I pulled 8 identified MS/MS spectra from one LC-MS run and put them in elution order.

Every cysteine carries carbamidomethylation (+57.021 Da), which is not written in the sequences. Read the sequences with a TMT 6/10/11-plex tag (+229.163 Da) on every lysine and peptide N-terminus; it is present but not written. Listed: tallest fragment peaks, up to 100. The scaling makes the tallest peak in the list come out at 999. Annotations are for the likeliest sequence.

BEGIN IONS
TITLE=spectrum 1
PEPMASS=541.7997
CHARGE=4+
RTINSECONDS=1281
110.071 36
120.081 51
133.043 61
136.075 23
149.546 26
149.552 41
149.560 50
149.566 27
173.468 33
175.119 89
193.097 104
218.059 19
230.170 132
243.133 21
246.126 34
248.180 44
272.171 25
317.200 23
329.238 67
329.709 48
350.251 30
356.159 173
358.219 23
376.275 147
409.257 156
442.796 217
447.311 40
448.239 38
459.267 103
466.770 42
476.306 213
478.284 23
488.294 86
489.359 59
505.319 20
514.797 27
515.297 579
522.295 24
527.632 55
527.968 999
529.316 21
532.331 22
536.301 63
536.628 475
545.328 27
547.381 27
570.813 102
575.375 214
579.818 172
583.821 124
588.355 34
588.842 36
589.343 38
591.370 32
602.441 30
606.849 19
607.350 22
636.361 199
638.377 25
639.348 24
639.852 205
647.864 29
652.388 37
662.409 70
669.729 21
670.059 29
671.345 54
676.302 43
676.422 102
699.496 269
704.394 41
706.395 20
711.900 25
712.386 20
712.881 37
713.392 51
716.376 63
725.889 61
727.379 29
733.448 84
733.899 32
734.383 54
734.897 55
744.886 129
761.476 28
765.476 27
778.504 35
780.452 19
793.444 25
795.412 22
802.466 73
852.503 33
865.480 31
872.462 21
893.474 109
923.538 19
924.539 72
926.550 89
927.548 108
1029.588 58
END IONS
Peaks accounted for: 515.297 y7(2+); 575.375 b3; 476.306 b2; 636.361 y9(2+); 579.818 y8(2+); 409.257 y5(2+); 230.170 whole tag; 744.886 y11(2+); 893.474 b6; 570.813 y8-H2O(2+); 676.422 b4; 175.119 y1; 733.448 b5; 329.238 b1; 716.376 y10(2+); 133.043 immonium C(cam); 1029.588 y7; 120.081 immonium F; 466.770 y6(2+); 865.480 a6; 547.381 a3; 272.171 y2; 795.412 y12(2+)
Sequence: VFVTGCLEPDTSKPR
Probability: 99%
Other possibilities: none
Intensity explained: 34%
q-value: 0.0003

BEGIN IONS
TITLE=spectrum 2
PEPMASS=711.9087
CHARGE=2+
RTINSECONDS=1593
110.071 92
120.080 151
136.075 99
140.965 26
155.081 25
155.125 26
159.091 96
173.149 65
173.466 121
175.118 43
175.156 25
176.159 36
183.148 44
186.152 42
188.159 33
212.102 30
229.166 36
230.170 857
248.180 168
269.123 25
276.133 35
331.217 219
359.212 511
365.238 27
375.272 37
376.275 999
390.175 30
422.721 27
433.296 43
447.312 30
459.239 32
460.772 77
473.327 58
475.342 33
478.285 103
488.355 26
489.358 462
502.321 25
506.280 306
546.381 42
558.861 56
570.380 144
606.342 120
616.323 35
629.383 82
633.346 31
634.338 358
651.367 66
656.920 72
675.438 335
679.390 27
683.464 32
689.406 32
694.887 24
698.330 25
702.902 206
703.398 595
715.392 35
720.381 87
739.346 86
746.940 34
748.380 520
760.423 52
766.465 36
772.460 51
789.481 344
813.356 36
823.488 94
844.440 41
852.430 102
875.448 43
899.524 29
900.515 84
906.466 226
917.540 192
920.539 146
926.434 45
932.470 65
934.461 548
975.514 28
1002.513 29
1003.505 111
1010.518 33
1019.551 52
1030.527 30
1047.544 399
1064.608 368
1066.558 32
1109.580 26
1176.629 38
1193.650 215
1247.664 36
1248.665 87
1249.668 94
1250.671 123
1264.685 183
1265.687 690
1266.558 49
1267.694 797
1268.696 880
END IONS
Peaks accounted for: 376.275 y1; 230.170 whole tag; 703.398 prec-NH3(2+); 934.461 b5; 748.380 b4; 359.212 b1; 489.358 y2; 1047.544 b6; 1064.608 y6; 634.338 b3; 789.481 y4; 675.438 y3; 506.280 b2; 906.466 a5; 331.217 a1; 702.902 prec-H2O(2+); 917.540 y5; 120.080 immonium F; 606.342 a3; 478.285 a2; 159.091 immonium W; 900.515 y5-NH3; 1019.551 a6; 772.460 y4-NH3; 616.323 b3-H2O; 276.133 int(FQ); 1030.527 b6-NH3; 390.175 int(FQN)
Sequence: EFQNWIK
Probability: 99%
Other possibilities: none
Intensity explained: 56%
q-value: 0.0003

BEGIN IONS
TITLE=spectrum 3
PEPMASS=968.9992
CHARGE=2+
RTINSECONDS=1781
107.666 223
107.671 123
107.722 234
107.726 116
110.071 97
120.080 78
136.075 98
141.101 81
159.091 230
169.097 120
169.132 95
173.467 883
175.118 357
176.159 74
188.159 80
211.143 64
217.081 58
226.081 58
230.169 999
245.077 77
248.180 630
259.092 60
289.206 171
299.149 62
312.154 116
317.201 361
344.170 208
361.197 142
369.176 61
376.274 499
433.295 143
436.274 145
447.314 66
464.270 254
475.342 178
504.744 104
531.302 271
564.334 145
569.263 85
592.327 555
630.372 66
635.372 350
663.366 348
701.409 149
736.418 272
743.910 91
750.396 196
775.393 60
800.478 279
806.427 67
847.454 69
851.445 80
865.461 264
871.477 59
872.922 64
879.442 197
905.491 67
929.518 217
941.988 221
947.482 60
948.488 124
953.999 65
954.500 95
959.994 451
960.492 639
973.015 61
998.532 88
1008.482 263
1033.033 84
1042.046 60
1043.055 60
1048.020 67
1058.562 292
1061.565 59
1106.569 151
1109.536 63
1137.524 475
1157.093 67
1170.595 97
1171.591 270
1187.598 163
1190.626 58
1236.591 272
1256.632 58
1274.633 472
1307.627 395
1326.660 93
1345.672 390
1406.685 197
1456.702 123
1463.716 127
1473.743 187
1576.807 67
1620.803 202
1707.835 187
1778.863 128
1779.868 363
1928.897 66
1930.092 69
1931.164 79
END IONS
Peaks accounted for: 230.169 whole tag; 960.492 prec-NH3(2+); 592.327 b3; 1137.524 b8; 1274.633 y11; 959.994 prec-H2O(2+); 1307.627 b10; 1345.672 y12; 317.201 b1; 175.118 y1; 635.372 a4; 663.366 b4; 1058.562 y9; 800.478 y7; 1236.591 b9; 531.302 y4; 1008.482 b7; 464.270 b2; 159.091 immonium W; 929.518 y8; 344.170 y2-NH3; 1620.803 y14; 879.442 b6; 1406.685 b11; 750.396 b5; 1473.743 y13; 289.206 a1; 1187.598 y10; 701.409 y6; 564.334 a3; 436.274 a2; 361.197 y2; 1463.716 b12; 1456.702 y13-NH3; 851.445 a6; 120.080 immonium F; 1576.807 b13; 630.372 y5; 259.092 int(EE); 217.081 int(SE); 1256.632 y11-H2O
Sequence: SFQASEEEVAVGIWR
Probability: 99%
Other possibilities: none
Intensity explained: 57%
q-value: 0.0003

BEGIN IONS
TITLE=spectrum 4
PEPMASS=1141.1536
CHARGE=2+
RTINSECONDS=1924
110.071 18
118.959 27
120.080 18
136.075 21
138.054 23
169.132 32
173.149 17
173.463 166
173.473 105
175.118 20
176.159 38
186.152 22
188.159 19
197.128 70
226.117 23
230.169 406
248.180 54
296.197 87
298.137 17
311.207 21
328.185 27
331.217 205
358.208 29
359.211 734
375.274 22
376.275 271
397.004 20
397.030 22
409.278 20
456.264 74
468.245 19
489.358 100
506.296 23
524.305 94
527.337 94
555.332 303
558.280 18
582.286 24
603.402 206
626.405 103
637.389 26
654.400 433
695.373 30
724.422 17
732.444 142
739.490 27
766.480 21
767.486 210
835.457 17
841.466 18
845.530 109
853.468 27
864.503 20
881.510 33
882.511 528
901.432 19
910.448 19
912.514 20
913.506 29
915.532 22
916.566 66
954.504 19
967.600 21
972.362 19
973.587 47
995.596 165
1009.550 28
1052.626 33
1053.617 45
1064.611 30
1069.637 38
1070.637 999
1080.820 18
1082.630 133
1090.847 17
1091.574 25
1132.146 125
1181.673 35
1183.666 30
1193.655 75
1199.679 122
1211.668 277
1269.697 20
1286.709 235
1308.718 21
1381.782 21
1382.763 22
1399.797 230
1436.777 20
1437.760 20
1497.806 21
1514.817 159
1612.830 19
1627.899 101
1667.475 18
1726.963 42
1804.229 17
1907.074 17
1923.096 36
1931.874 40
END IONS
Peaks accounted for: 1070.637 y8; 359.211 b1; 882.511 b6; 654.400 b4; 230.169 whole tag; 555.332 b3; 1211.668 b9; 376.275 y1; 1286.709 y10; 1399.797 y11; 767.486 b5; 603.402 y3; 331.217 a1; 995.596 b7; 1514.817 y12; 732.444 y4; 1082.630 b8; 1132.146 prec-H2O(2+); 1199.679 y9; 845.530 y5; 626.405 a4; 1627.899 y13; 489.358 y2; 527.337 a3; 524.305 int(PVVID); 296.197 int(PVV); 1193.655 b9-H2O; 456.264 b2; 197.128 int(PV); 916.566 y6; 973.587 y7; 1053.617 y8-NH3; 1726.963 y14; 1923.096 y16; 1181.673 y9-H2O; 1052.626 y8-H2O; 169.132 int(PV-CO); 1183.666 a9; 1064.611 b8-H2O; 328.185 int(VID); 739.490 a5; 637.389 int(PVVIDL); 582.286 int(PGALEN); 226.117 int(PGA); 1382.763 y11-NH3; 1381.782 y11-H2O; 1308.718 b10; 967.600 a7; 1497.806 y12-NH3; 864.503 b6-H2O; 1436.777 b12; 409.278 int(PVVI); 468.245 int(PGALE)
Sequence: EPVVIDLSEPGALENLK
Probability: 99%
Other possibilities: none
Intensity explained: 85%
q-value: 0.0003

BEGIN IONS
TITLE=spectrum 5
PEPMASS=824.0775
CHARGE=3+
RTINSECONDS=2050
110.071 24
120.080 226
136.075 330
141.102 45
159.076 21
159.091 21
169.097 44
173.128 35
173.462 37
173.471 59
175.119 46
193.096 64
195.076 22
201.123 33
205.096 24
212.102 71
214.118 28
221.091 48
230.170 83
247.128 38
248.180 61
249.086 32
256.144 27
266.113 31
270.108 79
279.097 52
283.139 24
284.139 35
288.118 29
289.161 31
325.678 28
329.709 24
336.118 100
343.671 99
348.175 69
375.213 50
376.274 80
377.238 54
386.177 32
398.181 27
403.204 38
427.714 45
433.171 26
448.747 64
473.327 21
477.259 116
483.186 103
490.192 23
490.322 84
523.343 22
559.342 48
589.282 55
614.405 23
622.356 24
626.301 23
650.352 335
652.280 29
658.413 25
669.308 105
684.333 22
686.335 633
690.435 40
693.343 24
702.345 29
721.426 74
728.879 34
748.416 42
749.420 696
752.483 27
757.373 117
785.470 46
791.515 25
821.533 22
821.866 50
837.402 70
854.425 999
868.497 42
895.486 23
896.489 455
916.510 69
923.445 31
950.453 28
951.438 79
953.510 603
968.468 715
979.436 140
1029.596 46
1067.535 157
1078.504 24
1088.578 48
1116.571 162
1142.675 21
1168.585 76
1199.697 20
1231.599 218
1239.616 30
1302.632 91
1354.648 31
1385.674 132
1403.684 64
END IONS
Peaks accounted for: 854.425 y7; 968.468 y8; 749.420 b4; 686.335 y5; 953.510 b6; 896.489 b5; 650.352 b3; 136.075 immonium Y; 120.080 immonium F; 1231.599 b8; 1116.571 b7; 1067.535 y9; 1385.674 b10-H2O; 757.373 y6; 669.308 y5-NH3; 483.186 int(FGYD); 336.118 int(GYD); 343.671 y5(2+); 1302.632 b9; 490.322 b2; 230.170 whole tag; 951.438 y8-NH3; 270.108 int(DAT-H2O); 1168.585 y10; 721.426 a4; 212.102 int(NP); 837.402 y7-NH3; 1403.684 b10; 193.096 int(GY-CO); 589.282 y4; 377.238 b1; 279.097 int(YD); 221.091 int(GY); 1088.578 a7; 175.119 y1; 427.714 y7(2+); 141.102 int(PA-CO); 169.097 int(PA); 868.497 a5; 403.204 y3; 284.139 int(PW); 173.128 int(TV-CO); 201.123 int(TV); 386.177 y3-NH3; 1354.648 y12; 289.161 y2; 1239.616 y11; 288.118 int(DAT); 214.118 int(VN); 256.144 int(PW-CO); 398.181 int(PWN); 622.356 a3; 205.096 int(FG); 283.139 int(NPA); 159.091 immonium W
Sequence: FLCVFGYDATVNPAPWNNR
Probability: 99%
Other possibilities: none
Intensity explained: 82%
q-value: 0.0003

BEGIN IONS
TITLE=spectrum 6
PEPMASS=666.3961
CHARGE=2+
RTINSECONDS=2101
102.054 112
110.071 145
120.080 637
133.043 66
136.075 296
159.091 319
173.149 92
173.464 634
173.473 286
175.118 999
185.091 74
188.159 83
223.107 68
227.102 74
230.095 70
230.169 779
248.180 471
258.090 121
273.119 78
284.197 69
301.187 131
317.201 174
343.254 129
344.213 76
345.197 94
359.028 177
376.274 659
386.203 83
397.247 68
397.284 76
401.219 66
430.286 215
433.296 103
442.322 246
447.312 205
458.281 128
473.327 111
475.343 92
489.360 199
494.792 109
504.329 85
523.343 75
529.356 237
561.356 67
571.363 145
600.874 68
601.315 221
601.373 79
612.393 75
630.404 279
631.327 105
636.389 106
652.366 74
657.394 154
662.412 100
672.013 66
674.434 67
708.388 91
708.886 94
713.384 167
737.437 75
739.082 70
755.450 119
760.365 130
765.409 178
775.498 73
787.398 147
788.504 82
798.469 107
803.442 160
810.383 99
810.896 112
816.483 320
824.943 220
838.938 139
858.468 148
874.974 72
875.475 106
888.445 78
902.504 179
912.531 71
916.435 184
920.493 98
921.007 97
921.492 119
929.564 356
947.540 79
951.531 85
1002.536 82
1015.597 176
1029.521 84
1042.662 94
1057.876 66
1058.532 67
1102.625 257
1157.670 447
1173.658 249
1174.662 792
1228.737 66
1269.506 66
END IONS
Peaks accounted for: 175.118 y1; 230.169 whole tag; 1157.670 b8; 929.564 b6; 816.483 b5; 159.091 immonium W; 630.404 b4; 529.356 b3; 430.286 b2; 902.504 y7; 1015.597 y8; 317.201 b1; 803.442 y6; 657.394 prec-H2O(2+); 798.469 b5-H2O; 1042.662 b7; 386.203 y3-NH3; 273.119 y2-NH3; 612.393 b4-H2O; 401.219 int(TWL)
Sequence: SLVTWLLDR
Probability: 99%
Other possibilities: none
Intensity explained: 31%
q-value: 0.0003

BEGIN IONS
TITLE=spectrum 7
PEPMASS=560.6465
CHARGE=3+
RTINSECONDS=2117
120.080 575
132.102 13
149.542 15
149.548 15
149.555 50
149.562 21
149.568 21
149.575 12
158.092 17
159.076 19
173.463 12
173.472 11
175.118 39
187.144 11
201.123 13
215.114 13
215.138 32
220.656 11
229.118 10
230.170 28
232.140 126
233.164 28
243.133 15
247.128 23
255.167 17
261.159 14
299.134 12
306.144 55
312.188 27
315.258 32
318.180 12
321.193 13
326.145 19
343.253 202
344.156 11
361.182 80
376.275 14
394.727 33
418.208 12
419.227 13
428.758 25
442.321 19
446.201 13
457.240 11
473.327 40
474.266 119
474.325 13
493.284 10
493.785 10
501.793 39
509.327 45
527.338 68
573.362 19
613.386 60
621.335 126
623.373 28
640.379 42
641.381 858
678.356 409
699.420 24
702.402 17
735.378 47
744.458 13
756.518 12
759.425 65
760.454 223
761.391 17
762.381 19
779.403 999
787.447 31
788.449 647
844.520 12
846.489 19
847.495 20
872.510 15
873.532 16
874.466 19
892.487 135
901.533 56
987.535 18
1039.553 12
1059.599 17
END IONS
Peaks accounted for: 779.403 y7; 641.381 b4; 788.449 b5; 120.080 immonium F; 678.356 y6; 760.454 a5; 343.253 b1; 892.487 y8; 621.335 y5; 232.140 y2; 474.266 y4; 361.182 y3; 527.338 b3; 613.386 a4; 901.533 b6; 306.144 int(TGF); 509.327 b3-H2O; 175.118 y1; 315.258 a1; 215.138 int(IT); 233.164 int(FI-CO); 623.373 b4-H2O; 230.170 whole tag; 762.381 y7-NH3; 159.076 int(TG); 1059.599 b8; 158.092 y1-NH3; 761.391 y7-H2O; 873.532 a6; 243.133 int(LE); 261.159 int(FI); 419.227 int(FITG); 446.201 int(PSNF); 215.114 y2-NH3; 1039.553 y9; 299.134 int(PSN); 318.180 int(GFL); 344.156 y3-NH3; 187.144 int(IT-CO); 457.240 y4-NH3
Sequence: LPSNFITGFLEGR
Probability: 99%
Other possibilities: none
Intensity explained: 85%
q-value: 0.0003

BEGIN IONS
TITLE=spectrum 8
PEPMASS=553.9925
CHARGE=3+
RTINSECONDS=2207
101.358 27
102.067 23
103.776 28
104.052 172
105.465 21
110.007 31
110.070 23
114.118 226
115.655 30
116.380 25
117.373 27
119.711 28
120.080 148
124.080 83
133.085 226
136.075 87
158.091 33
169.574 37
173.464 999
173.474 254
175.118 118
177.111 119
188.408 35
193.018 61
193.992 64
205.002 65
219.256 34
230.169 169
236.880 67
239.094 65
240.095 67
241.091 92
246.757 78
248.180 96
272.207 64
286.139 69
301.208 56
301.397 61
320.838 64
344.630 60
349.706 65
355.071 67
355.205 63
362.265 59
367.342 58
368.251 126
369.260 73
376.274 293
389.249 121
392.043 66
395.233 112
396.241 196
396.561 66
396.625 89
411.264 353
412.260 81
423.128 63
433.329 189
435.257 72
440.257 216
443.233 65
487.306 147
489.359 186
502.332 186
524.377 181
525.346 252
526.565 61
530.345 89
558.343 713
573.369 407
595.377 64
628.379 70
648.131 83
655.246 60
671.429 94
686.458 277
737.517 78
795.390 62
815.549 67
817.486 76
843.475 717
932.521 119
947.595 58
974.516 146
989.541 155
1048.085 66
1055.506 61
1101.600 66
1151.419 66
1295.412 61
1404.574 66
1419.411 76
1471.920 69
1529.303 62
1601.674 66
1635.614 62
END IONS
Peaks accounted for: 843.475 b7; 558.343 b4; 573.369 y5; 686.458 y6; 502.332 y4; 104.052 immonium M; 230.169 whole tag; 989.541 y9; 487.306 b3; 974.516 b8; 389.249 y3; 932.521 y8; 175.118 y1; 671.429 b5; 530.345 a4; 817.486 y7; 286.139 int(LGD); 301.208 b1; 158.091 y1-NH3
Sequence: ASVALGDMLALITR
Probability: 99%
Other possibilities: none
Intensity explained: 33%
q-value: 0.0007

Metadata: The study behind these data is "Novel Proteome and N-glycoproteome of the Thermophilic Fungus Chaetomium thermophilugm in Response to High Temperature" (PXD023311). Organism(s): Thermochaetoides thermophila. Conditions of this sample: strain: CGMCC 3.17990; material: mycelium; medium: CCM medium; time: 3 days growth; temperature: 30, 50 and 55 °C mixed in one TMT set; fraction: 13. Protease for the digest: trypsin. Tandem mass spectra were obtained on Q Exactive Plus by means of HCD fragmentation.